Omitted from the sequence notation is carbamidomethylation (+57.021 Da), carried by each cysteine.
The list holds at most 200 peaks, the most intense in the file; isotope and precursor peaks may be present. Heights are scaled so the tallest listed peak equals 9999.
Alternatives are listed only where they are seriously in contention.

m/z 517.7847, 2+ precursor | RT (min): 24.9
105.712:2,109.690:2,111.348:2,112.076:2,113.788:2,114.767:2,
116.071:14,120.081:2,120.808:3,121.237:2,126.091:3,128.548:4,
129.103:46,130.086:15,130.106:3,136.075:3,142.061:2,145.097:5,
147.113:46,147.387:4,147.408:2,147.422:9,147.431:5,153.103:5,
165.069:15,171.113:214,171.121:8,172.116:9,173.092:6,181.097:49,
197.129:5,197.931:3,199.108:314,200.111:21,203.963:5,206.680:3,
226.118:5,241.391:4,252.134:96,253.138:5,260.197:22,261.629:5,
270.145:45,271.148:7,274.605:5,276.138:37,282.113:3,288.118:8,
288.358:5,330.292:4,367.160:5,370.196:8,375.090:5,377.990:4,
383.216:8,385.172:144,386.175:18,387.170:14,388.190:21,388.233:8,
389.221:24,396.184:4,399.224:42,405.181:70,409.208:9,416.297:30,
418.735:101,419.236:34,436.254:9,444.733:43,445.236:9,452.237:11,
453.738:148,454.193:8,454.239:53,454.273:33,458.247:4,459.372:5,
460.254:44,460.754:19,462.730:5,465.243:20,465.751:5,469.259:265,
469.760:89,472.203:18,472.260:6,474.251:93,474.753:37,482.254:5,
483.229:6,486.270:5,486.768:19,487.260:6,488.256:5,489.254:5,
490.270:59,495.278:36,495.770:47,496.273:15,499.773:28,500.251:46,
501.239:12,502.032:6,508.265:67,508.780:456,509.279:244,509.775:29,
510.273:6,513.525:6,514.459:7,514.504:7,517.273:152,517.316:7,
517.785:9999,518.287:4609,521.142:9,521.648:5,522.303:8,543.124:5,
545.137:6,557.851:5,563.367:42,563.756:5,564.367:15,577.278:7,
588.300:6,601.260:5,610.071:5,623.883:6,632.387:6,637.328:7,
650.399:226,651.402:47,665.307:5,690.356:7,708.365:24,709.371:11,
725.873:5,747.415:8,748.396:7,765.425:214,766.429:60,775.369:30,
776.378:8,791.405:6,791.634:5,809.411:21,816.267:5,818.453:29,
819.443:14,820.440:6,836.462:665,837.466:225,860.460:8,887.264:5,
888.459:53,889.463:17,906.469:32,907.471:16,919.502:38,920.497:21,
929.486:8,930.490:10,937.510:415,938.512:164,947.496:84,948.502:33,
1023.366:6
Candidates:
1. PTADSFRLK: very strong, 99%
Elemental formula: C46H75N13O14 | Error: -0.8 ppm | Matched intensity: 92% | Observed mass: 1033.555 Da | Residues whose order the peaks leave open: none
Fragment matches: 120.081 imm(F); 129.103 y1-H2O; 130.086 y1-NH3; 130.106 y1-H2O 13C; 145.097 int(TA-CO); 147.113 y1; 171.113 a2; 172.116 a2 13C; 173.092 int(TA); 181.097 b2-H2O; 199.108 b2; 200.111 b2 13C; 252.134 b3-H2O; 253.138 b3-H2O 13C; 260.197 y2; 270.145 b3; 271.148 b3 13C; 288.118 int(TAD); 367.160 b4-H2O; 383.216 y6^2; 385.172 b4; 386.175 b4 13C; 388.190 b7^2; 416.297 y3; 418.735 y7^2; 419.236 y7^2 13C; 444.733 b8^2; 445.236 b8^2 13C; 454.193 b5-H2O; 460.254 y8-H2O^2; 460.754 y8-H2O^2 13C; 469.259 y8^2; 469.760 y8^2 13C; 472.203 b5; 508.780 parent-H2O^2; 509.279 parent-H2O^2 13C; 517.785 parent^2; 518.287 parent^2 13C; 563.367 y4; 564.367 y4 13C; 601.260 b6-H2O; 632.387 y5-H2O; 650.399 y5; 651.402 y5 13C; 747.415 y6-H2O; 748.396 y6-NH3; 765.425 y6; 766.429 y6 13C; 775.369 b7; 776.378 b7 13C; 818.453 y7-H2O; 819.443 y7-NH3; 820.440 y7-NH3 13C; 836.462 y7; 837.466 y7 13C; 860.460 a8; 888.459 b8; 889.463 b8 13C; 919.502 y8-H2O; 920.497 y8-H2O 13C; 937.510 y8; 938.512 y8 13C

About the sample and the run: Sample details: run type: standard. MS2 fragmentation method: HCD. The peptides are synthetic standards.